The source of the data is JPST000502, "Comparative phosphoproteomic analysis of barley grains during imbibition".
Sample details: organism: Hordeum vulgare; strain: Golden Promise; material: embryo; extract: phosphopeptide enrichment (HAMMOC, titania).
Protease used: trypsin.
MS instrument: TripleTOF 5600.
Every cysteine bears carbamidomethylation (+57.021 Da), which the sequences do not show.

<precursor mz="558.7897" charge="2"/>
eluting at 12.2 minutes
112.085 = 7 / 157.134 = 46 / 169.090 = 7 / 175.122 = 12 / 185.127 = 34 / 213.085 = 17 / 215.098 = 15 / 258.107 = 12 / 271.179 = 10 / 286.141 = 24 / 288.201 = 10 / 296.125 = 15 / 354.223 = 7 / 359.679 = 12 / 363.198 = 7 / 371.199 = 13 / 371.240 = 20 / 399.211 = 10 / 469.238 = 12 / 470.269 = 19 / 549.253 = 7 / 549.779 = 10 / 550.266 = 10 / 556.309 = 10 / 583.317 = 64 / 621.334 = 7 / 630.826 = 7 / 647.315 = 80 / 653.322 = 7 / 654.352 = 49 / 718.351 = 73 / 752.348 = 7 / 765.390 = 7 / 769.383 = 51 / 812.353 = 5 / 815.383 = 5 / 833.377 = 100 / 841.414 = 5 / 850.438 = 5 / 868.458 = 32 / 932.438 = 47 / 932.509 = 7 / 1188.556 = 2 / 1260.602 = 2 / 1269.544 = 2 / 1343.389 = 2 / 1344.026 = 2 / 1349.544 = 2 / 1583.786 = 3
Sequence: ALVDAPDM[+15.9949]IR - 99%
Formula: C47H81N13O16S | Mass error: +0.3 ppm | Explained intensity: 68% | Bond coverage: 6 of 9 | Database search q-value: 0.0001 | Residues whose order the peaks leave open: A1-L2, D7-M8, I9-R10
Identified fragments: 288.201 [y2]; 550.266 [y4]; 647.315 [y5]; 718.351 [y6]; 359.679 [y6++]; 833.377 [y7]; 932.438 [y8]; 185.127 [b2]; 371.240 [y3-CH4SO]; 583.317 [y5-CH4SO]; 654.352 [y6-CH4SO]; 769.383 [y7-CH4SO]; 157.134 [a2]; 549.779 [prec-H2O++]; 213.085 [internal PD]; 112.085 [imm R-NH3]